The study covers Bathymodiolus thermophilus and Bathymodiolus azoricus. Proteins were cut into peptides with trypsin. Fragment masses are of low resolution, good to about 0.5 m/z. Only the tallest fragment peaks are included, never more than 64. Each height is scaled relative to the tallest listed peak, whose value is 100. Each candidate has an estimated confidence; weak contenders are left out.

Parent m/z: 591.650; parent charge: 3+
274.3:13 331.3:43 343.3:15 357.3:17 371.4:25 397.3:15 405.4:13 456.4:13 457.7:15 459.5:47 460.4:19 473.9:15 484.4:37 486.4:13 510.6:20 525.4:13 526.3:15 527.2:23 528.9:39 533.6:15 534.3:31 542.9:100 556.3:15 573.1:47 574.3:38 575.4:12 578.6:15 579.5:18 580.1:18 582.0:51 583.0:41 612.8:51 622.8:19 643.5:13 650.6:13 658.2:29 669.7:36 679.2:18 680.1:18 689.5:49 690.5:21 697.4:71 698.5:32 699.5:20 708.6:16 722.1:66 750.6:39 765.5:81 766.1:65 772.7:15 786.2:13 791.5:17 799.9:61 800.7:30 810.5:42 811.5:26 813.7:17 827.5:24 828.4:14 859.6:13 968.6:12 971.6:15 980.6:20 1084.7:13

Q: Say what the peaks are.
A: 274.3 (y2), 331.3 (y3), 357.3 (b3), 457.7 (b8 2+), 459.5 (y4), 460.4 (y4 13C), 473.9 (y9 2+), 486.4 (b9 2+), 542.9 (b10 2+), 658.2 (b12 2+), 689.5 (y6), 690.5 (y6 13C), 722.1 (b13 2+), 750.6 (b14 2+), 765.5 (y14 2+), 799.9 (b15 2+), 827.5 (b7), 828.4 (b7 13C), 859.6 (y8), 971.6 (b9), 1084.7 (b10)

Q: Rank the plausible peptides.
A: NELKDQVSGLVMQGVR (confidence 99%)

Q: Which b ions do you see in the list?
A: b3, b7, b8, b9, b10, b12, b13, b14 and b15.

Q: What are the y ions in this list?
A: y2, y3, y4, y6, y8, y9 and y14.